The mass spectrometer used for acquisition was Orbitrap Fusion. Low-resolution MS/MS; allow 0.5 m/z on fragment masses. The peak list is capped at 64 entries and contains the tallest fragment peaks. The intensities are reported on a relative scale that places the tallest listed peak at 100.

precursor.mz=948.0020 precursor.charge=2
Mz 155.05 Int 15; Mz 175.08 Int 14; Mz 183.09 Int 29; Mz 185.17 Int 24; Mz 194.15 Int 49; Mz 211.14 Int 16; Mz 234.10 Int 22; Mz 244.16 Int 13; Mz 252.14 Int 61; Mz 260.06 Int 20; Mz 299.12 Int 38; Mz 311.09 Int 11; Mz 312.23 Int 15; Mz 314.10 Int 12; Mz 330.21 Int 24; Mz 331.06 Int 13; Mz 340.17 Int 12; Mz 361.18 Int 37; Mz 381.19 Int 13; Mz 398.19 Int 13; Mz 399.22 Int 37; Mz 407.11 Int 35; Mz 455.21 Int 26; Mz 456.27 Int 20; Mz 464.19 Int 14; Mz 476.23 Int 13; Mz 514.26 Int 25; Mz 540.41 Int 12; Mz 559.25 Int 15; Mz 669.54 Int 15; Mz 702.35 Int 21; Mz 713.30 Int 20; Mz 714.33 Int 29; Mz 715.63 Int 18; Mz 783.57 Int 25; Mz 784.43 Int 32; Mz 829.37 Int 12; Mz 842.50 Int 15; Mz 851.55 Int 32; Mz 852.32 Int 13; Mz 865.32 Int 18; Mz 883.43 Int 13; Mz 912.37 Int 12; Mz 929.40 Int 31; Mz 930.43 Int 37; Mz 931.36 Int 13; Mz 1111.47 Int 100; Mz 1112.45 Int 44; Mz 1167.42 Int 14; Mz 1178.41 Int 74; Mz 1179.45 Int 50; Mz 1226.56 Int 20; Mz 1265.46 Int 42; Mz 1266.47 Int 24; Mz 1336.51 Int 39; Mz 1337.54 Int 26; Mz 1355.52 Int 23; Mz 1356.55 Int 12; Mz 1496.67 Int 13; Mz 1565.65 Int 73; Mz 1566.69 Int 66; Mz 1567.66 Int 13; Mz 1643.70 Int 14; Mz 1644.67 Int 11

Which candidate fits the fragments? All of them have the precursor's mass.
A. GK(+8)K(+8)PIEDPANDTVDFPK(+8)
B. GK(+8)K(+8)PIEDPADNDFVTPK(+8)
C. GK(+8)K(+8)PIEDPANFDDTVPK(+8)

Answer: A, GK(+8)K(+8)PIEDPANDTVDFPK(+8).

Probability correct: 99%
Peaks accounted for:
155.05 → y1
252.14 → y2
399.22 → y3
514.26 → y4
714.33 → y6
829.37 → y7
1111.47 → y10
1226.56 → y11
1355.52 → y12
1565.65 → y14
783.57 → y14²⁺
851.55 → y15²⁺
194.15 → b2
330.21 → b3
540.41 → b5
784.43 → b7
1496.67 → b14
1643.70 → b15
234.10 → y2-H2O
381.19 → y3-H2O
842.50 → y15-H2O²⁺
312.23 → b3-H2O
669.54 → b6 or y12-H2O²⁺
1112.45 → y10+i
1356.55 → y12+i
1566.69 → y14+i
1644.67 → b15+i